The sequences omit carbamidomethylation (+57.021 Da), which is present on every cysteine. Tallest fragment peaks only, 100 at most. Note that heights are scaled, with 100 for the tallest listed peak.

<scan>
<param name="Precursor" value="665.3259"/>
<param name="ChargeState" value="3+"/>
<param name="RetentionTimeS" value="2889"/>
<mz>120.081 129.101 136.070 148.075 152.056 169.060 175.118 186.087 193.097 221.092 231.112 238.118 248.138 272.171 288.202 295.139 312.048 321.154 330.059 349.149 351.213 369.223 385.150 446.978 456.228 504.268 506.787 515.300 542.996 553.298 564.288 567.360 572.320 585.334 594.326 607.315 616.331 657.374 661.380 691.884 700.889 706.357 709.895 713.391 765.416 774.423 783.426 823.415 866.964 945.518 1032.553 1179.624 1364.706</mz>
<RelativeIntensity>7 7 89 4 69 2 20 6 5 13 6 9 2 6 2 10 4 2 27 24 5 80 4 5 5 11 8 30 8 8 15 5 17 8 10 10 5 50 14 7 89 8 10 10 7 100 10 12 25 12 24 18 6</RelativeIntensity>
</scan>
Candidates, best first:
- YGQFSGLNPGGRPIT(ph)PPR (near certain, 99%)
Elemental formula: C86H133N26O27P
Monoisotopic mass: 1992.9571 Da
Precursor error: -0.6 ppm
Backbone bonds with an ion: 7 of 17
Taxon: Homo sapiens
Fragment matches:
y1	175.12
y2	272.17
y3	369.22
y10^2	564.29
y13^2	706.36
y15^2	823.42
b2	221.09
b3	349.15
y3-H2O	351.21
y10-H3PO4^2	515.30
y11-H3PO4^2	572.32
y13-H3PO4^2	657.37
y14-H3PO4^2	700.89
y15-H3PO4^2	774.42
y17-H3PO4^2	866.96
a2	193.10
a3	321.15
internal GQ	186.09
F immonium	120.08

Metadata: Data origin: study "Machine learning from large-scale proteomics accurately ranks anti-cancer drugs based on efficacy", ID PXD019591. Species of origin: Homo sapiens. Experimental condition: material: cancer cell line. The digest was prepared with trypsin. For these measurements the instrument was Q Exactive Plus.